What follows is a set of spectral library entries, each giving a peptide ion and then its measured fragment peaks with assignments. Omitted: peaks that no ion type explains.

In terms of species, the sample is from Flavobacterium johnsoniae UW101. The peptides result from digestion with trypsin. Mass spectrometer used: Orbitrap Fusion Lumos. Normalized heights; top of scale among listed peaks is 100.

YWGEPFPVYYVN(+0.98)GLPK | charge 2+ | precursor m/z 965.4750
* 159.092=26% (imm. W)
* 169.134=22% (PV-CO internal)
* 197.129=25% (PV internal)
* 217.134=74% (PF-CO internal)
* 226.156=22% (y2-H2O)
* 244.165=96% (y2)
* 245.128=47% (PF internal)
* 322.155=100% (a2)
* 350.151=65% (b2)
* 360.192=34% (PVY internal)
* 373.151=25% (WGE internal)
* 407.171=45% (b3)
* 414.271=51% (y4)
* 523.256=32% (PVYY internal)
* 529.299=73% (y5)
* 604.315=26% (PFPVY internal)
* 622.321=27% (PVYYV internal)
* 628.368=34% (y6)
* 954.491=43% (y8)
* 1150.616=81% (y10)
* 1394.739=42% (y12)
Confidence: confident